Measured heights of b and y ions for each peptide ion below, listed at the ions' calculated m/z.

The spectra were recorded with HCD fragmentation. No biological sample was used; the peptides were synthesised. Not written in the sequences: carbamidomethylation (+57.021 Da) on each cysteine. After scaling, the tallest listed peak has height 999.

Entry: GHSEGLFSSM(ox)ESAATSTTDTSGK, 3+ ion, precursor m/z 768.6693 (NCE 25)
195.088,64 b2;
204.134,74 y2;
291.166,42 y3;
392.214,99 y4;
449.212,42 y9^2;
484.730,25 y10^2;
507.241,131 y5;
525.221,28 b10^2;
581.268,207 b6;
589.743,172 b11^2;
608.289,171 y6;
633.259,295 b12^2;
668.777,260 b13^2;
701.804,65 y14^2;
704.296,342 b14^2;
709.336,313 y7;
728.336,324 b7;
745.320,41 y15^2;
754.820,253 b15^2;
796.368,721 y8;
798.336,33 b16^2;
815.368,163 b8;
862.370,36 y17^2;
897.416,999 y9;
902.400,72 b9;
968.453,961 y10;
1039.490,418 y11;
1049.436,113 b10;
1126.522,298 y12;
1178.478,100 b11;
1255.565,170 y13;
1265.510,74 b12;
1336.547,90 b13;
1407.584,34 b14;
1489.632,23 y15

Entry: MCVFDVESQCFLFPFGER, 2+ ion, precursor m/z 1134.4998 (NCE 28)
175.119,50 y1;
292.078,205 b2;
361.183,100 y3;
391.147,197 b3;
508.251,18 y4;
538.215,22 b4;
605.304,999 y5;
653.242,80 b5;
752.373,345 y6;
865.457,103 y7;
881.353,53 b7;
968.385,12 b8;
1012.525,98 y8;
1096.444,17 b9;
1172.556,143 y9;
1256.474,13 b10;
1300.614,82 y10;
1387.646,197 y11;
1516.689,191 y12;
1615.757,21 y13;
1730.784,15 y14

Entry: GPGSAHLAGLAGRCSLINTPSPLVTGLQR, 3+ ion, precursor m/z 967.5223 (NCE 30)
155.081,190 b2;
175.119,231 y1;
370.172,115 b5;
507.231,353 b6;
534.314,157 y10^2;
574.331,160 y5;
620.315,507 b7;
691.352,307 b8;
753.386,197 b16^2;
809.928,433 b17^2;
861.458,280 b10;
866.949,419 b18^2;
883.536,224 y8;
917.473,613 b19^2;
985.036,251 y18^2;
1020.555,239 y19^2;
1067.621,953 y10;
1105.607,870 y21^2;
1141.126,999 y22^2;
1197.668,769 y23^2;
1266.197,425 y24^2;
1282.711,318 y12